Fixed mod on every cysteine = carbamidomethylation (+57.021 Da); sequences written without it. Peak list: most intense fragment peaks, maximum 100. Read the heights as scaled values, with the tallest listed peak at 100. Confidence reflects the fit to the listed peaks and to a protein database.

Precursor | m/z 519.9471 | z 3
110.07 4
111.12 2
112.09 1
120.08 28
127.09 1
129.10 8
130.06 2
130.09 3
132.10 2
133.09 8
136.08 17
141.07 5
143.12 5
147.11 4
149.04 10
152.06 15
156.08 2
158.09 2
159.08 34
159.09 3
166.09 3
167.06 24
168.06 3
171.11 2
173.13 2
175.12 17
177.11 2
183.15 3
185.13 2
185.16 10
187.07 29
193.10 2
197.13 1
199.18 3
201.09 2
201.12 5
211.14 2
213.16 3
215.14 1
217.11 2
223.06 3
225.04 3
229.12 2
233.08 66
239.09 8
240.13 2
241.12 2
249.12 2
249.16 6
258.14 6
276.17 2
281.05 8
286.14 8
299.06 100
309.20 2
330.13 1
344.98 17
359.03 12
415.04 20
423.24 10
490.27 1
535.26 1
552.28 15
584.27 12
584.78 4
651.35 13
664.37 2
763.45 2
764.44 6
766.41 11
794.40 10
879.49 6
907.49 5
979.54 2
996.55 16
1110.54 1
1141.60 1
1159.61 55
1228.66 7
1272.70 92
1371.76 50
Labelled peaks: none made
Likeliest peptide: no confident match

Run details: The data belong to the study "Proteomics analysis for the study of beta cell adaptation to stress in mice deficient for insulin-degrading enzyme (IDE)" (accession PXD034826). The sample is from Mus musculus. The sample: strain: NOD; material: pancreatic islets. Proteolysis: trypsin. The instrument was timsTOF. Where isotope peaks gave a fragment's charge, it was converted to its singly charged m/z.